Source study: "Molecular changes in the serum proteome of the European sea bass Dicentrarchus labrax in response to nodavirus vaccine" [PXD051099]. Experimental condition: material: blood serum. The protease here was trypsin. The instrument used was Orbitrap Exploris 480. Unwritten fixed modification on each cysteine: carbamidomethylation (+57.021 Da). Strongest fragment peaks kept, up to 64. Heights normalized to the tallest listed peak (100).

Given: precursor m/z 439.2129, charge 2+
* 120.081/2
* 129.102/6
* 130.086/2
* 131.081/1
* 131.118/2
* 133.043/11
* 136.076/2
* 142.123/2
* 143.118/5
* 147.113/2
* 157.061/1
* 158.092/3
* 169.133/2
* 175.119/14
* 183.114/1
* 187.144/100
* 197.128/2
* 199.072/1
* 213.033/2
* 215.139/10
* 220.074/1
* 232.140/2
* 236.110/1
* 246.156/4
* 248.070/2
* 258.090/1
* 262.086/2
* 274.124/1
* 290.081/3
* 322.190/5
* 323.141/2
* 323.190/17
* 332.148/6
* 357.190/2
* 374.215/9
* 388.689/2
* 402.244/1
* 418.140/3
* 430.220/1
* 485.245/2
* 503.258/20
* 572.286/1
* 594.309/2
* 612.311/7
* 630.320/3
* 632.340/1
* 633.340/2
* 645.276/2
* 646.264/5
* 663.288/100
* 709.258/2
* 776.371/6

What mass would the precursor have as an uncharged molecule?
The m/z less the proton mass (1.00728), all multiplied by 2, is 876.411 Da.

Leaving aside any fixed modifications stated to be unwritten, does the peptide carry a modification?
None.

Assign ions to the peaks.
175.119 -> y1, 246.156 -> y2, 374.215 -> y3, 503.258 -> y4, 663.288 -> y5, 332.148 -> y5^2, 776.371 -> y6, 388.689 -> y6^2, 215.139 -> b2, 158.092 -> y1-NH3, 357.190 -> y3-NH3, 485.245 -> y4-H2O, 645.276 -> y5-H2O, 646.264 -> y5-NH3, 323.141 -> y5-H2O^2, 197.128 -> b2-H2O, 187.144 -> a2, 262.086 -> int CE-CO, 274.124 -> int LC, 290.081 -> int CE, 418.140 -> int CEQ, 133.043 -> imm. C(cam)

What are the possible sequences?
{"TLCEQAR": "very strong, 99%"}

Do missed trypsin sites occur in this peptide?
Missed cleavages: none.